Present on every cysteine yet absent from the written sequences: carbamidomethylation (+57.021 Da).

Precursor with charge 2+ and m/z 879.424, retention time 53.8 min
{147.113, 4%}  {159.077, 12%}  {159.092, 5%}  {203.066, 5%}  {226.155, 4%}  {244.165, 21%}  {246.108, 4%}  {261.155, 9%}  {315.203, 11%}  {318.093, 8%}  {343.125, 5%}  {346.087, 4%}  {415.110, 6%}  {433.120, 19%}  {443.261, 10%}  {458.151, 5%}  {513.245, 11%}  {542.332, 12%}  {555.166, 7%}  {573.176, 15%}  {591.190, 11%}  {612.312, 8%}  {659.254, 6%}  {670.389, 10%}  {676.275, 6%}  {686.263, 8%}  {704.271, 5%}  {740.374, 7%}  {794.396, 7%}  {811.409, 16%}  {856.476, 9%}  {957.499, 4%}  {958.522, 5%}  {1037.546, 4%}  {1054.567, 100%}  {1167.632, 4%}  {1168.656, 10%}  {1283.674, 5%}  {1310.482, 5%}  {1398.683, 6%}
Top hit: SASDDDLPTWQVQAPK
Confidence: 99%
Formula: C76H116N20O28; Calculated mass: 1756.8268 Da; Intensity explained: 76%; Cleavages seen: 10 of 15; From protein: Uncharacterized protein (SMACR_02451, A0A8S8ZND1); Protein positions: 121-136; Protein's organism: Sordaria macrospora; Neutral mass: 1756.833 Da; Cleavage: one end was not made by the enzyme; Stretches of unproven order: S1-A2, P8-W10
Identified fragments: 1054.57 y(9); 244.17 y(2); 433.12 SDDD internal; 573.18 b(6)-H2O; 159.08 b(2); 542.33 y(5); 591.19 b(6); 315.20 y(3); 513.25 PTWQ internal; 670.39 y(6); 443.26 y(4); 612.31 PTWQV internal; 686.26 b(7)-H2O; 318.09 SDD internal; 740.37 PTWQVQ internal; 676.28 a(7); 704.27 b(7); 203.07 SD internal; 458.15 b(5)-H2O; 159.09 immonium W; 343.13 b(4)-H2O; 1037.55 y(9)-NH3; 226.16 y(2)-H2O; 346.09 DDD internal; 147.11 y(1); 246.11 b(3)

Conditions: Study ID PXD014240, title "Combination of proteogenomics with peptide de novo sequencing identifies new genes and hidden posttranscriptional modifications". The sample was prepared from Sordaria macrospora. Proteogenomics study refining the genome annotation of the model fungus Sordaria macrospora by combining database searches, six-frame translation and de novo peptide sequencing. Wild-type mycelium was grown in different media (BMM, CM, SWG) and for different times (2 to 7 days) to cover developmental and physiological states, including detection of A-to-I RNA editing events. Sample details: strain: R19027 (wild type); genotype: wild type; genome: PRJNA391581; material: mycelium; time: 7 days; medium: BMM liquid medium; method: trypsin digestion, pH 8. Enzyme used for proteolysis: trypsin.